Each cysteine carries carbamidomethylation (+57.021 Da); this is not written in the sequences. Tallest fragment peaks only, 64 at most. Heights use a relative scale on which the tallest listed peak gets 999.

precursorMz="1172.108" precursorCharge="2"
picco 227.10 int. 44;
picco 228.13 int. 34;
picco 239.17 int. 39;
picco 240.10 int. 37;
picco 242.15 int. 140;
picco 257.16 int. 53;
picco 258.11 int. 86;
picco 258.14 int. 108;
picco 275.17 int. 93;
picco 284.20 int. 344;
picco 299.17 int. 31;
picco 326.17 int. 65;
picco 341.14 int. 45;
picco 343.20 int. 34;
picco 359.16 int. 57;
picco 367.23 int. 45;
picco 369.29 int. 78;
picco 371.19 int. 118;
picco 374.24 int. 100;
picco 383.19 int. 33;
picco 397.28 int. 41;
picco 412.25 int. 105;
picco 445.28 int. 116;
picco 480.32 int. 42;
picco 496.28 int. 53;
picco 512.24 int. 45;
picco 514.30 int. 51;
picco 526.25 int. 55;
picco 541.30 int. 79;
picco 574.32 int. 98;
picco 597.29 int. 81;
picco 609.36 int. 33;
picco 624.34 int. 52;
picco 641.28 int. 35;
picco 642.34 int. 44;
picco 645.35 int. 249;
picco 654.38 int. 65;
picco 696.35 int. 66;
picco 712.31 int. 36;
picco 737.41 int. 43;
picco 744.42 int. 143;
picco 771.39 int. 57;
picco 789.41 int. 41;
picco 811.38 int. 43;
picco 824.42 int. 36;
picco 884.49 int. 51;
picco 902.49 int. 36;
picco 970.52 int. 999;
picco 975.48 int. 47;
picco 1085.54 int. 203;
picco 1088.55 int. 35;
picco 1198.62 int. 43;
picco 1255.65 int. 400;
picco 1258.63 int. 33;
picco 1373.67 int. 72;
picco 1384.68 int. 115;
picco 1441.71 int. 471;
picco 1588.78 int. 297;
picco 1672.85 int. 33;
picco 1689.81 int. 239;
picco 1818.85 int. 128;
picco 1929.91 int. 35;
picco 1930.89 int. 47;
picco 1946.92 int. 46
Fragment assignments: [(970.52, "y9"), (1441.71, "y14"), (1255.65, "y12"), (284.20, "b3"), (1588.78, "y15"), (645.35, "y6"), (1689.81, "y16"), (1085.54, "y10"), (744.42, "y7"), (242.15, "int. IQ"), (1818.85, "y17"), (371.19, "int. IQE"), (445.28, "y4"), (1384.68, "y13"), (258.14, "y2-NH3"), (412.25, "int. GIIQ"), (374.24, "y3"), (574.32, "y5"), (275.17, "y2"), (258.11, "int. QE"), (597.29, "int. PEVAEA"), (369.29, "a4"), (1373.67, "b13"), (654.38, "b6"), (326.17, "int. LDP"), (359.16, "int. QET"), (526.25, "int. PEVAE"), (257.16, "y2-H2O"), (884.49, "b8-H2O"), (1946.92, "y18"), (341.14, "int. QET-H2O"), (227.10, "int. PE"), (1198.62, "y11"), (737.41, "b7-H2O"), (397.28, "b4"), (240.10, "int. QE-H2O"), (902.49, "b8"), (1088.55, "b10"), (1929.91, "y18-NH3"), (228.13, "int. VQ"), (383.19, "int. GLDP"), (299.17, "int. AVQ")]
Possible identities:
1) IGIIQETFGEGLDPEVAEAVQK (prob. 99%)
Modified residues: none
Elemental formula: C104H167N25O36
Monoisotopic mass: 2342.2006 Da
Explained intensity: 85%
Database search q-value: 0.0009
Source protein: Glutamyl-tRNA(Gln) amidotransferase subunit A (gatA, B1XJG8)

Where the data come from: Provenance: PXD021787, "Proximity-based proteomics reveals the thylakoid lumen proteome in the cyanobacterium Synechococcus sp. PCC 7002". Species listed for the study: Synechococcus sp. and Picosynechococcus sp. PCC 7002. APEX2 proximity labelling was used to map the thylakoid lumen proteome of the cyanobacterium Synechococcus sp. PCC 7002. Biotinylated proteins from cells expressing lumen-targeted PsbU-APEX2 were compared with those from cells expressing cytoplasmic GFP-APEX2 (two independent samples each) by label-free proteomics. Sample details: strain: PCC 7002; material: cells; medium: A+ medium, 37 °C, continuous light; treatment: biotin-phenol 2.5 mM 30 min then H2O2 10 mM 1 min (APEX2 labelling); extract: streptavidin enrichment of biotinylated proteins, on-bead trypsin digest. The proteins underwent trypsin digestion. Measurements were performed with Q Exactive HF-X as the instrument. These are deconvoluted peaks, so an ion of higher charge, the precursor included, can appear at its 1+ m/z.